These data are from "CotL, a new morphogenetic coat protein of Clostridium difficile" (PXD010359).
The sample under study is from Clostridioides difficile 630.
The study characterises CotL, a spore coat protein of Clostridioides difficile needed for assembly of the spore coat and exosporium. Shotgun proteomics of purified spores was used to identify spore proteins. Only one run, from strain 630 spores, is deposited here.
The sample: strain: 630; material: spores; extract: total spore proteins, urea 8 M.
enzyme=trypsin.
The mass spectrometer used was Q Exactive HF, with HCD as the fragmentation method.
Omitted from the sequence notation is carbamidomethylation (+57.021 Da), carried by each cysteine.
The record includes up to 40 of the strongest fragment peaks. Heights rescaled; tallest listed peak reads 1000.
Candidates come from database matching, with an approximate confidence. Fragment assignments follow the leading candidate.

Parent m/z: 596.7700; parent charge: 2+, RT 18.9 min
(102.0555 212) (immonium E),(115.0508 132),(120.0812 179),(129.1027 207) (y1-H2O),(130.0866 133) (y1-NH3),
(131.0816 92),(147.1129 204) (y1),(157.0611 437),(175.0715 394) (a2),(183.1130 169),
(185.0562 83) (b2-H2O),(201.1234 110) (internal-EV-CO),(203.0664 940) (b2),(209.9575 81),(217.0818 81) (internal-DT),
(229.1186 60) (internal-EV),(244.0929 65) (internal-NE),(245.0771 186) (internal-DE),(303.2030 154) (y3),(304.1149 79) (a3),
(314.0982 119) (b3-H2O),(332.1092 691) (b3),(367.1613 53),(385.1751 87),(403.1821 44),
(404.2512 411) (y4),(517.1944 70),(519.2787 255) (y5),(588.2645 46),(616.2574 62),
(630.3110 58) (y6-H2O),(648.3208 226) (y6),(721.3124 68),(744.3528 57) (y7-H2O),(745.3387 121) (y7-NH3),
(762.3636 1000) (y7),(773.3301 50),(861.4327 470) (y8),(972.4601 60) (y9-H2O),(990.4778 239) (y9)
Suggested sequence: SDEVNEDTGVK - 0.99
Calculated monoisotopic mass: 1191.5255 Da | Precursor error: -0.1 ppm | Share of listed intensity explained: 81% | Neutral mass: 1191.525 Da | Stretches of unproven order: S1-D2, G9-V10